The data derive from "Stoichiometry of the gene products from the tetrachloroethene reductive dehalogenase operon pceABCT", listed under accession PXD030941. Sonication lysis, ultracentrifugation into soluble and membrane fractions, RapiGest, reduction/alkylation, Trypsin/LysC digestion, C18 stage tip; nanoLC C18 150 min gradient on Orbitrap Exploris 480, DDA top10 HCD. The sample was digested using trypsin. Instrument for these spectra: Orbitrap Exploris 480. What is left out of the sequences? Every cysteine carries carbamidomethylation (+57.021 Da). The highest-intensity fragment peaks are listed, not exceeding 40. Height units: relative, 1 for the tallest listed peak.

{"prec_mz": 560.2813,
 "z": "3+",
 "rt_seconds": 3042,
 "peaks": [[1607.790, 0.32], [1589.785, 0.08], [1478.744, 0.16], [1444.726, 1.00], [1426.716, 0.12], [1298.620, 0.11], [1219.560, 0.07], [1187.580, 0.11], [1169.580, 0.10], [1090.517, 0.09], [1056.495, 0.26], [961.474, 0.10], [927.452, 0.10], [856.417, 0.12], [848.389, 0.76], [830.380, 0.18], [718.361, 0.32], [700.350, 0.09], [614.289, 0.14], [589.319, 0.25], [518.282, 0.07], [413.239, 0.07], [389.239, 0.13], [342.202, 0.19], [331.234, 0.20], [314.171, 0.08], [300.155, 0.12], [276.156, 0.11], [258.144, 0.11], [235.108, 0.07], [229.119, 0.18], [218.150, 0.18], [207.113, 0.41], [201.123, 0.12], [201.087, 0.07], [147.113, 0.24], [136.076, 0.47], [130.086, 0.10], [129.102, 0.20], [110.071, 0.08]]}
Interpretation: AYTRPSGDIEAELEK
Confidence: 99%
Mass error: +0.6 ppm | Intensity explained: 72% | Specificity: one end was not made by the enzyme | Residues the ladder does not order: T3-R4, P5-D8
Peaks accounted for:
y13 1444.726
b8 848.389
Y immonium 136.076
a2 207.113
y14 1607.790
y6 718.361
y1 147.113
y1-18 129.102
DI internal 229.119
b8-18 830.380
y3 389.239
DI-28 internal 201.123
y13-18 1426.716
y2 276.156
y11 1187.580
y2-18 258.144
y1-17 130.086
b9 961.474
b10 1090.517
y6-18 700.350
y14-18 1589.785
IEA internal 314.171
y4 518.282
EA internal 201.087
b2 235.108